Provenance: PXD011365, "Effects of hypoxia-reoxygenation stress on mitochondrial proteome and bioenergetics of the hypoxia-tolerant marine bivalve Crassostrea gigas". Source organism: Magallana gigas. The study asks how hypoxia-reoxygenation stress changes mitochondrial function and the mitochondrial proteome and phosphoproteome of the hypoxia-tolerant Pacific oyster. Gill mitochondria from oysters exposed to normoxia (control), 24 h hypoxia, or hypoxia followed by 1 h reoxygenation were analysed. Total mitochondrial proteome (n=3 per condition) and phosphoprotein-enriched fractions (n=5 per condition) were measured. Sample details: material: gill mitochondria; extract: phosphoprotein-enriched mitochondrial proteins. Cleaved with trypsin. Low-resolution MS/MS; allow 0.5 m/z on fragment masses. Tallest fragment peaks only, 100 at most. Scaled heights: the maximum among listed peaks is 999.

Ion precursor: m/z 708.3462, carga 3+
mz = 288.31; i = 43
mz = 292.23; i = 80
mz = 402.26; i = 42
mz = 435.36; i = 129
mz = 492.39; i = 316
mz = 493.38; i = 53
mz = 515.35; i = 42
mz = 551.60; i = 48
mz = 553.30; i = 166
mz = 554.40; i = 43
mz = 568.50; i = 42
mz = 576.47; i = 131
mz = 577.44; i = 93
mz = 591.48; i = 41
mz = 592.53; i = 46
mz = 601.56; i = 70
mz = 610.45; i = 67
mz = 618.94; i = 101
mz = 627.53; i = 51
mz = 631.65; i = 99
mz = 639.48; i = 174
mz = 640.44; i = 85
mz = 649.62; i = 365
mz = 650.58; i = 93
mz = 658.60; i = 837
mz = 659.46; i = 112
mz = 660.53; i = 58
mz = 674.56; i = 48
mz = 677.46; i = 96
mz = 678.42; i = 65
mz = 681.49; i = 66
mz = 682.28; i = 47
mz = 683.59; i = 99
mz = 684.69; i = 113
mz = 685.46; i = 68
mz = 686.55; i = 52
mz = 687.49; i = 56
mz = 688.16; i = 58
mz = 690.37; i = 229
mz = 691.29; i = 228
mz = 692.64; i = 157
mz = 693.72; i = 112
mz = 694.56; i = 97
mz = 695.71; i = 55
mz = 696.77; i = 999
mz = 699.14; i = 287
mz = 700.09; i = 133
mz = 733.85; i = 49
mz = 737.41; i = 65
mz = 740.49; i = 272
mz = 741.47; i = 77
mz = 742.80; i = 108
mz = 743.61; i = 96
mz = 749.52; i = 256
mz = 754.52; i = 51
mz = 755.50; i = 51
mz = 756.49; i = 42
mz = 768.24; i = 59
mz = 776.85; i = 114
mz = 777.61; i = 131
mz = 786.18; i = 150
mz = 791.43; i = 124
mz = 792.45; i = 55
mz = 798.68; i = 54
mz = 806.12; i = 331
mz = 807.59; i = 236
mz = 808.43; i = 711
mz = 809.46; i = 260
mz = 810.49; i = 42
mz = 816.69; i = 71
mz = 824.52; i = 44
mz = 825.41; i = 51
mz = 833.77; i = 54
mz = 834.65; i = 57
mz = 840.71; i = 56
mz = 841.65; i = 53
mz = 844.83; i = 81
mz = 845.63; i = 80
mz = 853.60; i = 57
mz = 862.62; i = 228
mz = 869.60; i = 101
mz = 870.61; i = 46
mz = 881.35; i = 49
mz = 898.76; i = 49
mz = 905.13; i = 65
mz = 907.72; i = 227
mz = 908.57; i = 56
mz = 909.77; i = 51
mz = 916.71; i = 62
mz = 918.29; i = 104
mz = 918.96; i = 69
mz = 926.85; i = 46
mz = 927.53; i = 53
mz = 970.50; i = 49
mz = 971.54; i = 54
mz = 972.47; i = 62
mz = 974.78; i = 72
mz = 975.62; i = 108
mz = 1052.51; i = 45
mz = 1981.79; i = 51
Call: YQFNPSAPFTTETFGFIR
Certainty: 99%
Modified residues: none
Elemental formula: C101H139N23O28
Intensity explained: 46%
Bonds covered: 11 of 17
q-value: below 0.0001
Peak identities: [(658.60, "y11^2"), (808.43, "b7"), (649.62, "y11-H2O^2"), (492.39, "y4"), (740.49, "y6"), (809.46, "b7 M+1"), (807.59, "b14-H2O^2"), (907.72, "y16-H2O^2"), (639.48, "y5"), (553.30, "b4"), (692.64, "b12^2"), (786.18, "y14^2"), (435.36, "y3"), (791.43, "b7-NH3"), (742.80, "b13^2"), (918.29, "b16^2"), (618.94, "b11-H2O^2"), (869.60, "y7"), (683.59, "b12-H2O^2"), (640.44, "y5 M+1"), (844.83, "b15^2"), (292.23, "b2"), (741.47, "y6 M+1"), (816.69, "b14^2"), (916.71, "y16^2"), (792.45, "b7-NH3 M+1"), (971.54, "y17-H2O^2"), (493.38, "y4 M+1"), (970.50, "y8"), (870.61, "y7 M+1"), (1052.51, "b9"), (288.31, "y2"), (554.40, "b4 M+1"), (568.50, "b10-H2O^2")]